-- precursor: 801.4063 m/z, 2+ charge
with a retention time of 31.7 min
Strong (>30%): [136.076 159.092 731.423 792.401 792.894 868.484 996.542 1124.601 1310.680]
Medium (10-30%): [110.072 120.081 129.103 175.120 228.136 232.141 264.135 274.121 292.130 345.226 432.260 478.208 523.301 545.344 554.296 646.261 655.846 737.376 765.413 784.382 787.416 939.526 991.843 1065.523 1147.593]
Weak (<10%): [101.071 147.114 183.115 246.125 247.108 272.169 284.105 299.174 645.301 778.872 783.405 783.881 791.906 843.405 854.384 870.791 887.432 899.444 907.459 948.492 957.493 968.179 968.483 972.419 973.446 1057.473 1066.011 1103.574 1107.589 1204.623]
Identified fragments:
| m/z | ion |
|---|---|
| 175.120 | y1 +R |
| 232.141 | y2 +G |
| 345.226 | y3 +I |
| 432.260 | y4 +S |
| 545.344 | y5 +L |
| 731.423 | y6 +W |
| 868.484 | y7 +H |
| 939.526 | y8 +A |
| 996.542 | y9 +G |
| 1124.601 | y10 +Q |
| 1310.680 | y11 +W |
| 655.846 | y11^2 |
| 737.376 | y12^2 +Y |
| 292.130 | b2 +QY |
| 478.208 | b3 +W |
| 1057.473 | b8 |
| 554.296 | y10-NH3^2 |
| 274.121 | b2-H2O |
| 646.261 | b5-NH3 |
| 101.071 | a1 |
| 264.135 | a2 |
| 792.401 | parent-H2O^2 |
| 792.894 | parent-NH3^2 |
| 110.072 | imm. H |
| 136.076 | imm. Y |
| 159.092 | imm. W |
Peptide: QYWQGAHWLSIGR, probability 99%
Molecular formula: C75H104N22O18
Theoretical neutral mass: 1600.7899 Da
Share of listed intensity explained: 66%
Bonds covered: 12 of 12
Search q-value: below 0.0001
Protein: Thil AANH domain-containing protein (DVU_1091, Q72D39)
Order taken from the database: none

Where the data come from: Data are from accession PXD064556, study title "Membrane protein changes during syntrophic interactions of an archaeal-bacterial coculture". Species in the dataset: Nitratidesulfovibrio vulgaris str. Hildenborough and Methanococcus maripaludis S2. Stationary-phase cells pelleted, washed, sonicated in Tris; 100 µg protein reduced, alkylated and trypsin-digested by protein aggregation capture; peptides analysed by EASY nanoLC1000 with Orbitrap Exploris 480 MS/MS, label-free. Sample conditions: material: whole cells; medium: CCMA medium, anaerobic, 37 °C; time: stationary phase. The digestion used trypsin. Fragment spectra were generated by HCD and measured on Orbitrap Exploris 480.